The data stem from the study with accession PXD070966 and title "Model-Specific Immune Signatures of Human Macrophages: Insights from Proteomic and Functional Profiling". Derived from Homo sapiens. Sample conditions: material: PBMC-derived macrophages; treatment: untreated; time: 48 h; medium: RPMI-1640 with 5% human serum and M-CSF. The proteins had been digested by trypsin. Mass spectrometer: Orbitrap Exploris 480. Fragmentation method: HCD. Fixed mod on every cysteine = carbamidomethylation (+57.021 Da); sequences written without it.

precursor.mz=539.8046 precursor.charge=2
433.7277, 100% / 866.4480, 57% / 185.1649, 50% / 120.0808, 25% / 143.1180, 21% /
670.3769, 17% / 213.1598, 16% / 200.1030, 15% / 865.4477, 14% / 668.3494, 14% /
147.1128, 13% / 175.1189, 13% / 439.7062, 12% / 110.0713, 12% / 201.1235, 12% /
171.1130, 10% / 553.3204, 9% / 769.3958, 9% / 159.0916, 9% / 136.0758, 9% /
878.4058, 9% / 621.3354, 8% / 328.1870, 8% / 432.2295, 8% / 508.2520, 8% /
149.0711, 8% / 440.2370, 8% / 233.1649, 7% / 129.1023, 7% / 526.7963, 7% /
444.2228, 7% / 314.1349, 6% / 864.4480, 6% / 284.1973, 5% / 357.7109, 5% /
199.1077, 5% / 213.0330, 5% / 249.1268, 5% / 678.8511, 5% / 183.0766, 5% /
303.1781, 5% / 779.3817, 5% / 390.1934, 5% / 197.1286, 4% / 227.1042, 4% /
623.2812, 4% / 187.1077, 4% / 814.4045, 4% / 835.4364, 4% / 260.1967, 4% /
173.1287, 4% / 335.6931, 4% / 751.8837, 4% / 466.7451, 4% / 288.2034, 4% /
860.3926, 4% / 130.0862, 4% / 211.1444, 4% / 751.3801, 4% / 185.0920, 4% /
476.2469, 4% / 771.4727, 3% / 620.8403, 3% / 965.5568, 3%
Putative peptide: VIPTDIHQR
Assignment confidence: secure, 99%
Modified residues: none
Monoisotopic mass: 1077.5931 Da
Mass error: +1.4 ppm
Intensity explained: 48%
Bonds covered: 7 of 8
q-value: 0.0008
Taxon: Homo sapiens
Precursor neutral mass: 1077.595 Da
Peaks accounted for: immonium H (110.0713); int PT-CO (171.1130); y1 (175.1189); a2 (185.1649); int PT (199.1077); int IP (211.1444); b2 (213.1598); y2 (303.1781); int PTD (314.1349); y7²⁺ (433.7277); y3 (440.2370); y4 (553.3204); y5 (668.3494); y6-H2O (751.3801); y6 (769.3958); y7 (866.4480)